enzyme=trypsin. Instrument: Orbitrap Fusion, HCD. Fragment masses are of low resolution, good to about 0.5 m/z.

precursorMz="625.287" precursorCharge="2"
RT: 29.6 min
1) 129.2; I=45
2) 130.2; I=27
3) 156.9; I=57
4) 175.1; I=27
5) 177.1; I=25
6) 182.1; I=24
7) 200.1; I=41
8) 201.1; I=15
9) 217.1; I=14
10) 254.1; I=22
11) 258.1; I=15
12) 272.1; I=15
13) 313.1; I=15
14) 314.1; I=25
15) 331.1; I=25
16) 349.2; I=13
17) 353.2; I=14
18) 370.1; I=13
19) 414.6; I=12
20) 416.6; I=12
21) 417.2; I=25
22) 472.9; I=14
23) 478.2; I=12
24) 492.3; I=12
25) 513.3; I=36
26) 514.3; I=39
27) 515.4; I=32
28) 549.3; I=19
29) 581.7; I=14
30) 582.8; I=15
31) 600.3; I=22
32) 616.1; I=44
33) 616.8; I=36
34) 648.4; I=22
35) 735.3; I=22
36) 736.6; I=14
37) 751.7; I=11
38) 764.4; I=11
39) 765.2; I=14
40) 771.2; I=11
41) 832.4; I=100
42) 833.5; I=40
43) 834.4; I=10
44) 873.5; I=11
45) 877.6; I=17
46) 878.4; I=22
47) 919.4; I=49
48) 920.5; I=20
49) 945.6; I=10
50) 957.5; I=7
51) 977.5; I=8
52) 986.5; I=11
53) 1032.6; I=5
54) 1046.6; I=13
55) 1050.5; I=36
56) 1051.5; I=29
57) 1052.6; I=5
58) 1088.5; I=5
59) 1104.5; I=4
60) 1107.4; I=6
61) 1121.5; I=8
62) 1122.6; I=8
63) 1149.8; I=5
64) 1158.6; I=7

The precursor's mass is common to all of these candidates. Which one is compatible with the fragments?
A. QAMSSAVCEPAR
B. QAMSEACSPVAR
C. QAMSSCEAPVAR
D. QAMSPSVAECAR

D - QAMSPSVAECAR.

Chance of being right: 0.99
Peak annotations:
m/z 175.1: y1
m/z 349.2: y3
m/z 478.2: y4
m/z 549.3: y5
m/z 648.4: y6
m/z 735.3: y7
m/z 832.4: y8
m/z 416.6: y8^2
m/z 919.4: y9
m/z 1050.5: y10
m/z 1121.5: y11
m/z 200.1: b2
m/z 331.1: b3
m/z 1032.6: y10-18
m/z 1104.5: y11-17
m/z 182.1: b2-18
m/z 313.1: b3-18
m/z 314.1: b3-17
m/z 616.1: precursor-18^2
m/z 833.5: y8 iso1
m/z 920.5: y9 iso1
m/z 1051.5: y10 iso1